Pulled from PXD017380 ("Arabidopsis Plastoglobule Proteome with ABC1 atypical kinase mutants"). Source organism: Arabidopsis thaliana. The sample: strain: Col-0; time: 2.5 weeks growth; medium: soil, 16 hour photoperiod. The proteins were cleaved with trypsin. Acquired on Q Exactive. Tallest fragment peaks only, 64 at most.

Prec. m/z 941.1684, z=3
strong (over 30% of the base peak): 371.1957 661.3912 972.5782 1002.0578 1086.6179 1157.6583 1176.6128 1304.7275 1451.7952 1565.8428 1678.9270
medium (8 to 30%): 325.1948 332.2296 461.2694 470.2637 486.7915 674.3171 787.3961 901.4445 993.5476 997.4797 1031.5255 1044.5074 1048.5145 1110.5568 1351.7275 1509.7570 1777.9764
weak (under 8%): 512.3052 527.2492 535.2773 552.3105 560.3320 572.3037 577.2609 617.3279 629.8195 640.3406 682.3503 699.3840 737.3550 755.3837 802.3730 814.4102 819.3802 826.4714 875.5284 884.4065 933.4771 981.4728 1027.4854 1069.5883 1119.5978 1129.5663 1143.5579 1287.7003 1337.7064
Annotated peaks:
y_2 332.2296
b_3 371.1957
y_3 461.2694
b_4 470.2637
y_8 2+ 486.7915
b_5 617.3279
y_5 661.3912
internal PQVLNF 699.3840
b_7-NH3 802.3730
b_7 819.3802
y_7 875.5284
y_8 972.5782
y_17-NH3 2+ 993.5476
y_17 2+ 1002.0578
b_9-NH3 1027.4854
b_9 1044.5074
y_9-NH3 1069.5883
y_9 1086.6179
b_10 1143.5579
y_10 1157.6583
y_20 2+ 1176.6128
y_11-NH3 1287.7003
y_11 1304.7275
y_12 1451.7952
y_13 1565.8428
y_14 1678.9270
y_15 1777.9764
Call: LEQVFSDPQVLNFFANPTITVEK[+57.0215]K
ID confidence: favoured, 65%
Other candidates: LEQVFSDPQVLNFFANPTITVEKK[+57.0215], outside chance, 5%
Too few site-determining ions to place the modification firmly.